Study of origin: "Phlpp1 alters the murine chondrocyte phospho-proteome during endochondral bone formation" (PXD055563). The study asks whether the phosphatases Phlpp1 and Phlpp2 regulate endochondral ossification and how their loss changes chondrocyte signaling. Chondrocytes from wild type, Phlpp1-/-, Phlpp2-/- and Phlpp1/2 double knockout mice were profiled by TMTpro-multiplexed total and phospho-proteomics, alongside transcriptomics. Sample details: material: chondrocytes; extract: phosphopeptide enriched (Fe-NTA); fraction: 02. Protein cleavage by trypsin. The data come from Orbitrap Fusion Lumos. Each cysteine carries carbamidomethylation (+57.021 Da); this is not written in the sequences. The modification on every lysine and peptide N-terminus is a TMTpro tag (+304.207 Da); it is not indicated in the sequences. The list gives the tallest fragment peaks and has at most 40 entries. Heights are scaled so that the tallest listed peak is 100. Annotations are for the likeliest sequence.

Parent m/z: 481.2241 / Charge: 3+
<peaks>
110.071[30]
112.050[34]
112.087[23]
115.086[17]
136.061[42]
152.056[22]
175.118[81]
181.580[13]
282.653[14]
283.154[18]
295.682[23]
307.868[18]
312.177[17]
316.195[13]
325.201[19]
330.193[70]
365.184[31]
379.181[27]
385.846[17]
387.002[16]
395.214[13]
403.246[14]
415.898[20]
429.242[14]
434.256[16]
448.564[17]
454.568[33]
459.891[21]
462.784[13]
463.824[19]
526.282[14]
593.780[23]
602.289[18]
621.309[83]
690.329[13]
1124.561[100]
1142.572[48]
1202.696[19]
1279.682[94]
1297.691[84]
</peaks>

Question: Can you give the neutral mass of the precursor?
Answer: 1440.650 Da = 3 × (m/z − 1.00728).

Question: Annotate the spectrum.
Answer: y1 at 175.118, y2 at 312.177, b1 at 434.256, b2 2+ at 295.682, b3 2+ at 379.181, y3-CH4SO at 395.214, y5-CH4SO at 621.309, b3-H3PO4 2+ at 330.193, prec-H3PO4 3+ at 448.564, prec-CH4SO 3+ at 459.891, imm H at 110.071, imm R-NH3 at 112.087

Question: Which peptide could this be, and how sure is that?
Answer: ERS[+79.9663]PEM[+15.9949]HR (0.99)

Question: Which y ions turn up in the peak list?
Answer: y1 and y2.

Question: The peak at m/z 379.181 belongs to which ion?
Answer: Identity of m/z 379.181: b3 2+ - the first 3 residues (ERS), charge 2+.

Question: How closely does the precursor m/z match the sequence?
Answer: Since the calculated m/z is 481.2241, the error works out to -0.1 ppm.